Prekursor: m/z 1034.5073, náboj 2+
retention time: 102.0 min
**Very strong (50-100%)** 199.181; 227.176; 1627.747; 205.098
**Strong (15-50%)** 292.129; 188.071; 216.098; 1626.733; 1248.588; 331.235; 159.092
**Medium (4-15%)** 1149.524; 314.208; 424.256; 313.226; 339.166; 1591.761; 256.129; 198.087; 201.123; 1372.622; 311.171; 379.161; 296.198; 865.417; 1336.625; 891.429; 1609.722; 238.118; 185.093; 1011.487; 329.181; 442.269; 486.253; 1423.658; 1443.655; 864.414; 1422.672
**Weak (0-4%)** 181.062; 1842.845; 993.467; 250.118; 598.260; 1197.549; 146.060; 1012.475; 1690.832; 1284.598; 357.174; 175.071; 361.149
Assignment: LLSQPSASSWFKEEVSSW, probability 0.99
Modified residues: none | Elemental formula: C95H138N22O30 | Calculated monoisotopic mass: 2066.9949 Da | Error: +2.5 ppm | Intensity explained: 65% | Bonds covered: 10 of 17 | Neutral mass: 2067.000 Da | Order taken from the database: P5-S8, K12-V15
Fragment annotation:
159.09 → Imm-W
175.07 → int SS
185.09 → int PS
198.09 → int SQ-H2O
199.18 → a2
201.12 → int LS
205.10 → y1
216.10 → int SQ
227.18 → b2
238.12 → int PSA-H2O
256.13 → int PSA
292.13 → y2
296.20 → b3-H2O
311.17 → int LSQ-H2O
314.21 → b3
329.18 → int LSQ
361.15 → y3-H2O
379.16 → y3
424.26 → b4-H2O
442.27 → b4
486.25 → int KEEV
864.41 → y7
993.47 → y8-H2O
1011.49 → y8
1197.55 → y9
1284.60 → y10
1609.72 → y14-NH3
1626.73 → y14

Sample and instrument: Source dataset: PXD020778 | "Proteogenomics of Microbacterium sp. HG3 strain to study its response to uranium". Biological source: Microbacterium sp. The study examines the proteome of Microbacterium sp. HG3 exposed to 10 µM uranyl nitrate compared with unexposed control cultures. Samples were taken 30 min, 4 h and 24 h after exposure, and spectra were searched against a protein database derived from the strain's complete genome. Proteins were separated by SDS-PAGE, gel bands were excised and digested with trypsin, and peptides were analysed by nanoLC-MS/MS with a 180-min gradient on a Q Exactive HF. Recorded for this sample: strain: HG3. The proteins underwent trypsin digestion. Mass spectrometer: Q Exactive HF.